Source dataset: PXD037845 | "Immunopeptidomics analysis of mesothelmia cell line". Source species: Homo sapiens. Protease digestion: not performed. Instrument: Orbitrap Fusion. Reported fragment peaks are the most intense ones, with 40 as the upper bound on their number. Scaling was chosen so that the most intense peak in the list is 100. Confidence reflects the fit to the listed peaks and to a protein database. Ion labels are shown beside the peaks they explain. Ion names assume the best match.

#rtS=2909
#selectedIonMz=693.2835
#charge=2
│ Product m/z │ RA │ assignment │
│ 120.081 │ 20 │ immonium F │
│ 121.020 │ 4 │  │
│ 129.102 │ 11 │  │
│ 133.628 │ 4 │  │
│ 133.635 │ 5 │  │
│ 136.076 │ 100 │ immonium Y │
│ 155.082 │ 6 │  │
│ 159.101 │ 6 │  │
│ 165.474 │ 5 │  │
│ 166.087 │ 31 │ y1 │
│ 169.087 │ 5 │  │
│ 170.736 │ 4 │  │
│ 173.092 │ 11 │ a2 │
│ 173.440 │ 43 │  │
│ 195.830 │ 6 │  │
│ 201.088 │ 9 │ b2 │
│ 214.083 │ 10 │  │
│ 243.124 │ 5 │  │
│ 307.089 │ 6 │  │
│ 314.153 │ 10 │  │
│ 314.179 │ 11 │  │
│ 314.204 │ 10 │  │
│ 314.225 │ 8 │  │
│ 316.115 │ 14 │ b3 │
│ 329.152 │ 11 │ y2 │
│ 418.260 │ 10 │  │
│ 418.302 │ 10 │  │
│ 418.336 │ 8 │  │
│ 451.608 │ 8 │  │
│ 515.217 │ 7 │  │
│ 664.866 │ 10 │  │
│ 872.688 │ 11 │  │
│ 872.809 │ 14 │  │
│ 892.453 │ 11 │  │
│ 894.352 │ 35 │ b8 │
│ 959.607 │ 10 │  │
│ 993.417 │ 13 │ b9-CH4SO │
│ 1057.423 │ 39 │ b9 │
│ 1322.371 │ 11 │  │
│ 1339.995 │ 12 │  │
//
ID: AEDM(ox)TSKDYYF
ID confidence: 0.99
PTMs: oxidation on M4 | Chemical formula: C61H84N12O23S | Precursor mass error: +2.3 ppm | Intensity explained: 50% | Cleavages seen: 5 of 10 | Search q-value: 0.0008 | From protein: Protein arginine N-methyltransferase 1 (PRMT1, Q99873) | Position in protein: 44-54 | Precursor neutral mass: 1384.552 Da